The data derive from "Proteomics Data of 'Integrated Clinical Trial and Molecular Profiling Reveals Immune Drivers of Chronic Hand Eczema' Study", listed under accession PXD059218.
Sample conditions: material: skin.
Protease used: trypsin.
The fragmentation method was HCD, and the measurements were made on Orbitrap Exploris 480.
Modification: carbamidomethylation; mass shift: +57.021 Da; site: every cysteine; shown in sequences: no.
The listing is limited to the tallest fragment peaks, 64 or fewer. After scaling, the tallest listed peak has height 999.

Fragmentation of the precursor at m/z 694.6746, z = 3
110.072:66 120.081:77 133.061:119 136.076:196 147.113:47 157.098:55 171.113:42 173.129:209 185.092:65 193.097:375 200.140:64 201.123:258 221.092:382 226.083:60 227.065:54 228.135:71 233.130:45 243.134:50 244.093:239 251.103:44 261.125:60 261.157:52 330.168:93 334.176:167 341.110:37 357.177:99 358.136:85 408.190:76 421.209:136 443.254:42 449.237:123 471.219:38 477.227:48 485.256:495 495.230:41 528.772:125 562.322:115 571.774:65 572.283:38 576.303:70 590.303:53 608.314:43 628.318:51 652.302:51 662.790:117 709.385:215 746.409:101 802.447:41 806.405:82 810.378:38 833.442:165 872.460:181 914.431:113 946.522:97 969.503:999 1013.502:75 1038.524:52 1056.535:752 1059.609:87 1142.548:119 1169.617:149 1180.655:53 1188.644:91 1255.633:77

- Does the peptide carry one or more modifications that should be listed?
  No, none.

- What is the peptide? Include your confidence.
  DQNLENLIEVNSHVSENK
How sure: almost certain, 99%

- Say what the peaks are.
  Imm-H at 110.072, y1 at 147.113, b2-H2O at 226.083, b2-NH3 at 227.065, b2 at 244.093, y2 at 261.157, b3-NH3 at 341.110, y6(2+) at 357.177, b3 at 358.136, b4 at 471.219, y4 at 477.227, y10(2+) at 571.774, y5 at 576.303, y11(2+) at 628.318, y14(2+) at 806.405, b7-NH3 at 810.378, y8 at 914.431, y9 at 1013.502, y10 at 1142.548, y11 at 1255.633
Likely interfering peptide: GYISPYFINTSK/2 at m/z 695.36, with b2 at 221.092, b3 at 334.176, b4 at 421.209, y4 at 449.237, y5 at 562.322, y6 at 709.385, y8 at 969.503, y9 at 1056.535, y10 at 1169.617